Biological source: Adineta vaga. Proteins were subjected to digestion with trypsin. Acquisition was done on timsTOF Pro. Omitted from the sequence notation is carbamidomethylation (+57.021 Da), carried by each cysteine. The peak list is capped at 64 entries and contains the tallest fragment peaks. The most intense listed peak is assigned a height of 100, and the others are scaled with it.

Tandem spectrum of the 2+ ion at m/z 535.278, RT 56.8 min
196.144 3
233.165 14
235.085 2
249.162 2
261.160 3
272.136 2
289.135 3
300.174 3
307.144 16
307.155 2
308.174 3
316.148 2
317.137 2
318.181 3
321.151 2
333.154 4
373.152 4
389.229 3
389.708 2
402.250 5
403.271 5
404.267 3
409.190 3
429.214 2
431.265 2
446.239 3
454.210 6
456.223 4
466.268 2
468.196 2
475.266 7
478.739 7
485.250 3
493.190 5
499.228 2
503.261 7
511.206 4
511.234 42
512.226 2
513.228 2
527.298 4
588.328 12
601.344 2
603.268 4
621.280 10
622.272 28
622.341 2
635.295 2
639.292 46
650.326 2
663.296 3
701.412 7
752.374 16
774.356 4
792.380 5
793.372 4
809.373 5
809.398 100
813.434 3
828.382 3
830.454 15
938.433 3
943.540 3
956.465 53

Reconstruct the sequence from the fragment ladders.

With m/z 535.278 and charge 2+, the precursor has a neutral mass of 1068.541 Da.

The y ions, taken from the C-terminus, build up from water plus a proton (19.018):
y2 307.144: +288.126 = tentatively C(+57.02) + K, order unknown
y3 454.210: +147.066 = F
y4 511.234: +57.024 = G
y5 639.292: +128.058 = Q
y6 752.374: +113.082 = L/I
y7 809.398: +57.024 = G
y8 956.465: +147.067 = F
Mass difference, last y ion to MH+: 113.08 = L/I

b ions read from the N-terminal end; the starting point is a proton (1.007):
b2 261.160: +260.153 = tentatively F + L/I, order unknown
b3 318.181: +57.021 = G
b4 431.265: +113.084 = L/I

That gives LFGLQGF<gap 288.126>; these steps do not settle the rest. L = Leu or Ile.

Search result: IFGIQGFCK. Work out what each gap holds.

- C(cam)K: calculated 288.126, observed 288.126
The whole peptide comes to 1068.543 Da, against 1068.541 measured.

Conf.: very strong, 99%
Assignments:
233.165  a(2)
261.160  b(2)
289.135  y(2)-H2O
300.174  b(3)-H2O
307.144  y(2)
318.181  b(3)
333.154  QGF internal
403.271  a(4)
431.265  b(4)
446.239  FGIQ internal
454.210  y(3)
478.739  y(8)^2+
511.234  y(4)
622.272  y(5)-NH3
639.292  y(5)
752.374  y(6)
792.380  y(7)-NH3
809.398  y(7)
956.465  y(8)